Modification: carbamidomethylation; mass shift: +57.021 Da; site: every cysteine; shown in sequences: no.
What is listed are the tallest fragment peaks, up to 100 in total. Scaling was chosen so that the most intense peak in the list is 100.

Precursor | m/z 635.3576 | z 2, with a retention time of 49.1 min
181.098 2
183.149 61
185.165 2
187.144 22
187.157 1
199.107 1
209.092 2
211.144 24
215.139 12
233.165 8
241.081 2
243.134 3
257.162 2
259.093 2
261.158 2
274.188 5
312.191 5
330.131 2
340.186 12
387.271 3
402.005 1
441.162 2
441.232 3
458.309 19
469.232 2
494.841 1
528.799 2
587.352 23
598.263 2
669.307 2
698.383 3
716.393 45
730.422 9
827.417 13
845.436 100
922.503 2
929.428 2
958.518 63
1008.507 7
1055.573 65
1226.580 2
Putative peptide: ITPLEEEALVR (prob. 99%)
Calculated monoisotopic mass: 1268.6976 Da
Precursor mass error: +2.4 ppm
Backbone bonds with an ion: 8 of 10
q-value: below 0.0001
Protein match: Uncharacterized protein (LMXM_36_5290, E9ATW3)
Observed mass: 1268.701 Da
Order not shown by the fragments: I1-T2, V10-R11
Fragment assignments: 274.188 y2 | 387.271 y3 | 458.309 y4 | 587.352 y5 | 716.393 y6 | 845.436 y7 | 958.518 y8 | 1055.573 y9 | 215.139 b2 | 312.191 b3 | 257.162 y2-NH3 | 698.383 y6-H2O | 187.144 a2 | 181.098 internal TP-H2O | 183.149 internal PL-CO | 199.107 internal TP | 211.144 internal PL | 241.081 internal EE-H2O | 243.134 internal LE | 259.093 internal EE | 330.131 internal EEA | 340.186 internal PLE | 441.232 internal TPLE | 469.232 internal PLEE | 669.307 internal PLEEEA

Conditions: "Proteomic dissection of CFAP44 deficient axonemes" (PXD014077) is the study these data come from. Species of origin: Leishmania mexicana MHOM/GT/2001/U1103. The study asks how loss of the axonemal protein CFAP44 changes the protein composition of the Leishmania mexicana flagellar axoneme. Flagellar skeletons were purified from CFAP44 knockout promastigotes and the parental Cas9 T7 line and compared by label-free quantitative proteomics. Recorded for this sample: strain: MHOM/GT/2001/U1103 Cas9 T7; material: flagellar skeletons (axonemes) of promastigotes; genotype: parental (Cas9 T7); extract: detergent- and salt-insoluble flagellar skeleton fraction. Cleaved with trypsin. Note that the data were acquired on Q Exactive with HCD fragmentation.